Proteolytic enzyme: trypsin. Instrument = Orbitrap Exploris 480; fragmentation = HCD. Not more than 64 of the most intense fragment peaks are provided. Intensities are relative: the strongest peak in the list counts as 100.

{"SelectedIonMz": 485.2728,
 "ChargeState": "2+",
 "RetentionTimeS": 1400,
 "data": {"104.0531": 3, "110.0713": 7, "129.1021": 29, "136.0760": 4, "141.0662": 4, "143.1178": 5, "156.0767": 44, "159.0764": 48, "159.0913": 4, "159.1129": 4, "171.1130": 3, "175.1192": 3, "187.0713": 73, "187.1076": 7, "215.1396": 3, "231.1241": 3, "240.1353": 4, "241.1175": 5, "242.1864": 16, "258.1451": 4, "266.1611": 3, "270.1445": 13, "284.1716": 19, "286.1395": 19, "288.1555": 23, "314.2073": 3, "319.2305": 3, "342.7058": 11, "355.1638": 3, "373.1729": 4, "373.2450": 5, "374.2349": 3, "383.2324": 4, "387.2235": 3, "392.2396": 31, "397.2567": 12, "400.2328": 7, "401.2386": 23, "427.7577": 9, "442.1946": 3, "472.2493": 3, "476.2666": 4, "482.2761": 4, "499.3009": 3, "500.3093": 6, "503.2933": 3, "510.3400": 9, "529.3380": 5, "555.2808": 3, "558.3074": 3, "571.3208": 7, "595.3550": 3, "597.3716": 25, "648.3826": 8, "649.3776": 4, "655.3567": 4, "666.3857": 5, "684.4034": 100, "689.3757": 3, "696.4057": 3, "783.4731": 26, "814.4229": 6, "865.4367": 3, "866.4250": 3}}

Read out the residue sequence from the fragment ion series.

The 2+ precursor at m/z 485.2728 corresponds to a neutral mass of 968.531 Da.

Take water plus a proton (19.018) as the start and read the y series from the C-terminus:
y1 156.0767: +137.0589 = H
y2 284.1716: +128.0949 = K
y3 397.2567: +113.0851 = L/I
y4 510.3400: +113.0833 = L/I
y5 597.3716: +87.0316 = S
y6 684.4034: +87.0318 = S
y7 783.4731: +99.0697 = V
The last y ion falls 186.07 short of MH+, which corresponds to maybe W, or A + D, or E + G; order not shown

b ladder, read from the N-terminal end, beginning with a proton (1.007):
b(n) 187.0713: +186.0640 = maybe W, or A + D, or E + G; order not shown
b(n) 286.1395: +99.0682 = V
b(n) 373.1729: +87.0334 = S

Result: [gap 186.0640]VSSLLKH, incomplete where a mass is shown. L is written for L/I.

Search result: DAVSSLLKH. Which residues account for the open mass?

186.0640 Da is DA, whose residues add up to 186.064.
The peptide's calculated mass is 968.529 Da.

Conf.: 0.99
Annotated peaks:
m/z 156.0767: y1
m/z 284.1716: y2
m/z 397.2567: y3
m/z 510.3400: y4
m/z 597.3716: y5
m/z 684.4034: y6
m/z 342.7058: y6++
m/z 783.4731: y7
m/z 392.2396: y7++
m/z 427.7577: y8++
m/z 187.0713: b2
m/z 286.1395: b3
m/z 373.1729: b4
m/z 266.1611: y2-H2O
m/z 383.2324: y7-H2O++
m/z 355.1638: b4-H2O
m/z 442.1946: b5-H2O
m/z 555.2808: b6-H2O
m/z 159.0764: a2
m/z 258.1451: a3
m/z 476.2666: p-H2O++
m/z 143.1178: int(AV-CO)
m/z 159.1129: int(VS-CO)
m/z 171.1130: int(AV)
m/z 187.1076: int(VS)
m/z 242.1864: int(LK)
m/z 270.1445: int(SSL-H2O)
m/z 288.1555: int(SSL)
m/z 314.2073: int(SLL)
m/z 387.2235: int(VSSL)
m/z 401.2386: int(SSLL)
m/z 110.0713: immonium H